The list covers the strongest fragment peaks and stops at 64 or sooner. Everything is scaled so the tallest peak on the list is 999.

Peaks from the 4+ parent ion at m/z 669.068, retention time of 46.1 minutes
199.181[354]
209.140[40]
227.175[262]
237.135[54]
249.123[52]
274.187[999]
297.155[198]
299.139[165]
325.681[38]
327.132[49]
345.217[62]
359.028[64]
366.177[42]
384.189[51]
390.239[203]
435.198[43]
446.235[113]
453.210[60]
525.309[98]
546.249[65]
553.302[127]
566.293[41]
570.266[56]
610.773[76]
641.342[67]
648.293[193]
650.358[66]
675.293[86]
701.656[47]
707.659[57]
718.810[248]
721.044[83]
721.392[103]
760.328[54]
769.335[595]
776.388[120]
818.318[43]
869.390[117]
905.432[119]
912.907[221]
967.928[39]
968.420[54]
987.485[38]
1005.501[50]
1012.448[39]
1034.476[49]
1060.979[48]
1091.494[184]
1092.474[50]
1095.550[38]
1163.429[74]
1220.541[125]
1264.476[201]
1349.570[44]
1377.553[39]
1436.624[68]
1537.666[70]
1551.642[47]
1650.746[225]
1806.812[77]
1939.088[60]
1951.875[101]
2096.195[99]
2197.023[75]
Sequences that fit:
#1 LLYYPAQSSITSEEGEEKSDGDVR (99%)
Modifications: none; Formula: C114H177N29O45; Calculated mass: 2672.2453 Da; Bonds covered: 19 of 23; Measured neutral mass: 2672.243 Da
Marked peaks:
199.181[354] = a2+
209.140[40] = ?
227.175[262] = b2+
237.135[54] = ?
249.123[52] = ?
274.187[999] = y2+
297.155[198] = internal PAQ
299.139[165] = internal YY-CO
325.681[38] = ?
327.132[49] = internal YY
345.217[62] = ?
359.028[64] = ?
366.177[42] = ?
384.189[51] = internal PAQS
390.239[203] = b3+
435.198[43] = ?
446.235[113] = y4+
453.210[60] = ?
525.309[98] = a4+
546.249[65] = y10++
553.302[127] = b4+
566.293[41] = ?
570.266[56] = ?
610.773[76] = y11++
641.342[67] = ?
648.293[193] = y6+
650.358[66] = b5+
675.293[86] = y12++
701.656[47] = ?
707.659[57] = y20+++
718.810[248] = y13++
721.044[83] = ?
721.392[103] = b6+
760.328[54] = y14-H2O++
769.335[595] = y14++
776.388[120] = y7+
818.318[43] = ?
869.390[117] = y16++
905.432[119] = y8+
912.907[221] = y17++
967.928[39] = y18-H2O++
968.420[54] = y18-NH3++
987.485[38] = ?
1005.501[50] = b9-H2O+
1012.448[39] = y19++
1034.476[49] = y9+
1060.979[48] = y20++
1091.494[184] = y10+
1092.474[50] = ?
1095.550[38] = ?
1163.429[74] = ?
1220.541[125] = y11+
1264.476[201] = ?
1349.570[44] = y12+
1377.553[39] = ?
1436.624[68] = y13+
1537.666[70] = y14+
1551.642[47] = ?
1650.746[225] = y15+
1806.812[77] = y17-H2O+
1939.088[60] = ?
1951.875[101] = ?
2096.195[99] = ?
2197.023[75] = ?

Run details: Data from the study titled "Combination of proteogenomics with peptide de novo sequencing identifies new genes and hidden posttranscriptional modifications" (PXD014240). The biological material was derived from Sordaria macrospora. Conditions of this sample: strain: R19027 (wild type); genotype: wild type; genome: PRJNA391581; material: mycelium; time: 7 days; medium: BMM liquid medium; method: trypsin digestion, pH 8. The digest was prepared with trypsin.